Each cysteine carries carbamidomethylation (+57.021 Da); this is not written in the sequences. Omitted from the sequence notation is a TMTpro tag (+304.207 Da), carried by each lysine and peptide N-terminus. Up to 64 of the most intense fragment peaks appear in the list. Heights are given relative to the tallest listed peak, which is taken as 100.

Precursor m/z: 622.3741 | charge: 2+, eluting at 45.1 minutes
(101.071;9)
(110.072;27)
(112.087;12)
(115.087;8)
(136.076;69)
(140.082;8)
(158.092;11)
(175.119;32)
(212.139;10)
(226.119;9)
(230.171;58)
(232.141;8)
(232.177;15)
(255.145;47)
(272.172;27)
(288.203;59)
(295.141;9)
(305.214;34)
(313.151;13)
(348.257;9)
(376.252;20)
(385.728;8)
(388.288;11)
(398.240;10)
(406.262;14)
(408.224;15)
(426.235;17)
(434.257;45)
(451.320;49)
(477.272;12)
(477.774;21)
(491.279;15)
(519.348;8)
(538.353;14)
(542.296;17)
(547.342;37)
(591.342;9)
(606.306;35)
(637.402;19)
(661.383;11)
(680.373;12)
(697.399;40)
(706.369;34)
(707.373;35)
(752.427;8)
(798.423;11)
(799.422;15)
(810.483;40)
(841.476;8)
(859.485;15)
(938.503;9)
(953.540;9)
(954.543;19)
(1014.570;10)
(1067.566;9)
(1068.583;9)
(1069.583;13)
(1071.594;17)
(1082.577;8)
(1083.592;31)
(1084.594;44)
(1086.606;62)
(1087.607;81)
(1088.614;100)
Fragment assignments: {"175.119": "y1", "272.172": "y2", "697.399": "y7", "810.483": "y8", "434.257": "b1", "547.342": "b2", "859.485": "b6", "158.092": "y1-NH3", "255.145": "y2-NH3", "680.373": "y7-NH3", "841.476": "b6-H2O", "406.262": "a1", "519.348": "a2", "226.119": "int(PAG)", "313.151": "int(PAGS)", "426.235": "int(PAGSL)", "112.087": "R-NH3 immonium", "305.214": "intact tag"}
Sequences that fit:
1. EIPAGSLPR (90%)
Molecular formula: C49[13C]7H95N13[15N]2O16
Intensity explained: 28%
Observed mass: 1242.734 Da

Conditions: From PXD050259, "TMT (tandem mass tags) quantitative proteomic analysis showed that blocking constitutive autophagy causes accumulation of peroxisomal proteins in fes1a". Sample organism: Arabidopsis thaliana. The sample: material: seedlings; medium: MS solid medium. Digested with trypsin. The mass spectrometer used was Q Exactive HF, with HCD as the fragmentation method.